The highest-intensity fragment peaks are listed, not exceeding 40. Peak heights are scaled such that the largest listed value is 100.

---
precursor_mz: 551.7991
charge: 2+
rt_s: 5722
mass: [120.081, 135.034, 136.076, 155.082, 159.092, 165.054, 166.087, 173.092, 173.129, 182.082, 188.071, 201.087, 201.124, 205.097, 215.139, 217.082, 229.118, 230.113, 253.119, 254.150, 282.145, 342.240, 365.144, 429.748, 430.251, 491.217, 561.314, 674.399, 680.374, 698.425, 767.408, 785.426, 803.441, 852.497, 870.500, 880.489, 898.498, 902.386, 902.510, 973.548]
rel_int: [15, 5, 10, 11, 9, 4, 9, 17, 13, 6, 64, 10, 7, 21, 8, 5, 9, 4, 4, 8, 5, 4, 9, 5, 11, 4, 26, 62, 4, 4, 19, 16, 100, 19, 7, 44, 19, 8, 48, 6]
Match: EAVELRSLW
Match probability: 99%
Precursor error: +1.6 ppm
Explained intensity: 65%
Backbone bonds with an ion: 6 of 8
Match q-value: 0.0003
Protein: Prostamide/prostaglandin F synthase (PRXL2B, Q8TBF2)
Measured neutral mass: 1101.584 Da
Residues the ladder does not order: R6-L8
Peak identities:
159.092	imm W
173.092	a2
173.129	internal-SL-CO
201.087	b2
201.124	internal-SL
205.097	y1
229.118	internal-VE
282.145	b3-H2O
561.314	y4
674.399	y5
680.374	b6-H2O
767.408	b7-H2O
803.441	y6
870.500	a8
880.489	b8-H2O
898.498	b8
902.510	y7
973.548	y8

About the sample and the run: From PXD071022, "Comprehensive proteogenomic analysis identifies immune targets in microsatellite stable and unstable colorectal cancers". Source species: Homo sapiens. Which protease was used? None; the peptides were measured undigested. Measurements were performed with Orbitrap Ascend as the instrument.